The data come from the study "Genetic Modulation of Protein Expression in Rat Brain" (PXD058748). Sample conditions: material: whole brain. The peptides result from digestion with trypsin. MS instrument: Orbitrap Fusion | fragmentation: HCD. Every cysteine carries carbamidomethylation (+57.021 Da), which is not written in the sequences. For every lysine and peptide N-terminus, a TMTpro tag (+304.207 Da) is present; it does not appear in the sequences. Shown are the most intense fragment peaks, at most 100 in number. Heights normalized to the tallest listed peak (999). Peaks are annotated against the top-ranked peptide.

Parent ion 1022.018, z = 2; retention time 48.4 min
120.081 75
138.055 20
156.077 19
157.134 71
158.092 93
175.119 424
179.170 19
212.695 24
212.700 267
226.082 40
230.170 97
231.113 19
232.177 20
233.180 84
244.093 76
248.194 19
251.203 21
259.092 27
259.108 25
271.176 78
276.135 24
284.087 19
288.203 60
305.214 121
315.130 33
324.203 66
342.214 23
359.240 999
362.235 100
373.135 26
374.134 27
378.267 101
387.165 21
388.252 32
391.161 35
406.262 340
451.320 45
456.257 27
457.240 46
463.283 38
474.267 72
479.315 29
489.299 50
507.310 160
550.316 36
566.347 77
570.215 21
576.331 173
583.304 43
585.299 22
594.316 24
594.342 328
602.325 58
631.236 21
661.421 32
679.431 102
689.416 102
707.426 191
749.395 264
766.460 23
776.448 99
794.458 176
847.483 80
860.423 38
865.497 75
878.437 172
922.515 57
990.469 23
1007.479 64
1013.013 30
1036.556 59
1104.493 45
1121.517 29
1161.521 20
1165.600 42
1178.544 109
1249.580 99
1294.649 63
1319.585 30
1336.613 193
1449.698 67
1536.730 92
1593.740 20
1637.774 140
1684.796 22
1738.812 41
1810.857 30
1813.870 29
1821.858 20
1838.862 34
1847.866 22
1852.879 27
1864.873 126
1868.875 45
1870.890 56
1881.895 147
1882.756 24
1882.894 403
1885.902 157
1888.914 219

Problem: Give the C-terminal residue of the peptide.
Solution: Arginine, R.

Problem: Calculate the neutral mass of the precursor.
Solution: The expression (m/z − 1.00728) × 2 evaluates to 2042.021 Da.

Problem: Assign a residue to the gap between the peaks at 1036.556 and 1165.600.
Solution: The spacing comes out at 129.044. That corresponds to glutamate (E), residue mass 129.043.

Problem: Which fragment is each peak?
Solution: 359.240 y3, 175.119 y1, 406.262 b1, 594.342 b3, 749.395 y6, 1336.613 y12, 707.426 b4, 794.458 b5, 576.331 b3-H2O, 878.437 y7, 507.310 b2, 1637.774 y15, 305.214 whole tag, 1178.544 y10, 689.416 b4-H2O, 679.431 a4, 378.267 a1, 1249.580 y11, 776.448 b5-H2O, 158.092 y1-NH3, 1536.730 y14, 847.483 b6-H2O, 271.176 y2-NH3, 566.347 a3, 244.093 int. NE, 120.081 immonium F, 865.497 b6, 474.267 y4, 1449.698 y13, 1007.479 y8, 1294.649 b10, 288.203 y2, 1036.556 b8, 602.325 y5, 922.515 b7, 489.299 b2-H2O, 457.240 y4-NH3, 1104.493 y9-NH3, 1165.600 b9, 1738.812 b14-NH3, 226.082 int. NE-H2O, 860.423 y7-H2O, 391.161 int. FQD, 315.130 int. QDA, 1013.013 parent-H2O(2+), 1319.585 y12-NH3, 1121.517 y9, 479.315 a2, 456.257 y4-H2O, 259.092 int. EE, 373.135 int. NEE, 276.135 int. FQ, 342.214 y3-NH3, 766.460 a5, 585.299 y5-NH3, 1684.796 b13, 1161.521 y10-NH3

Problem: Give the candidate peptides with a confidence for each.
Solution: TTSISAGNEEFQDAIR
Chance of being right: 99%
Competing matches: none close

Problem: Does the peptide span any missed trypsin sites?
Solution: No site was missed.

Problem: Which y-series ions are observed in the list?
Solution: y1, y2, y3, y4, y5, y6, y7, y8, y9, y10, y11, y12, y13, y14 and y15.

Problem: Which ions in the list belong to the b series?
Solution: b1, b2, b3, b4, b5, b6, b7, b8, b9, b10 and b13.